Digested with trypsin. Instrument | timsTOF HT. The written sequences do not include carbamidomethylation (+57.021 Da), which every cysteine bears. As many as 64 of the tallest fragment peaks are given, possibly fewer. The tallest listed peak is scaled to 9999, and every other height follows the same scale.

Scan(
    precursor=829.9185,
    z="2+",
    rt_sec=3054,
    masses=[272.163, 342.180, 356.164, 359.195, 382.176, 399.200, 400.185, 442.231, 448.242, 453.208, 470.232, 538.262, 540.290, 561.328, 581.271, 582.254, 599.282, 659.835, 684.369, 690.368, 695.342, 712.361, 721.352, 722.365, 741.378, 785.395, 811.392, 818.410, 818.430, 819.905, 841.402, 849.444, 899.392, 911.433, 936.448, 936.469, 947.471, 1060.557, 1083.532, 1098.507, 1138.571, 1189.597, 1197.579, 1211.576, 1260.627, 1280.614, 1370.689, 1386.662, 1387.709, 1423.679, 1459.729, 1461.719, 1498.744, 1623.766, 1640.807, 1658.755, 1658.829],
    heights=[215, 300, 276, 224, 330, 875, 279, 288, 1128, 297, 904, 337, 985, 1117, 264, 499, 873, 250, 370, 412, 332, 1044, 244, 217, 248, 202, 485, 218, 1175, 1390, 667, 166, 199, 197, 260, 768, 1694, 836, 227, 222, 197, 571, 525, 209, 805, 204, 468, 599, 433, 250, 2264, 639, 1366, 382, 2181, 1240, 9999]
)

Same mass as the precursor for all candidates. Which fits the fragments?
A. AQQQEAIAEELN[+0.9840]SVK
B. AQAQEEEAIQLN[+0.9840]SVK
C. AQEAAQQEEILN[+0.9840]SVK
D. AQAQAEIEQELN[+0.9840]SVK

Option D, AQAQAEIEQELN[+0.9840]SVK.

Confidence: probable, 95%
Labelled peaks: b4-17 at 382.176, b4 at 399.200, internal AQAE at 400.185, internal QAEI at 442.231, y4 at 448.242, b5-17 at 453.208, b5 at 470.232, y5 at 561.328, b6-18 at 581.271, b6-17 at 582.254, b6 at 599.282, a7 at 684.369, y6 at 690.368, b7-17 at 695.342, b7 at 712.361, y13-18^2 at 721.352, y14-18^2 at 785.395, y7 at 818.430, b8 at 841.402, y8 at 947.471, y9 at 1060.557, b10 at 1098.507, y10 at 1189.597, b11 at 1211.576, y11 at 1260.627, y12-18 at 1370.689, y13 at 1459.729, p at 1658.829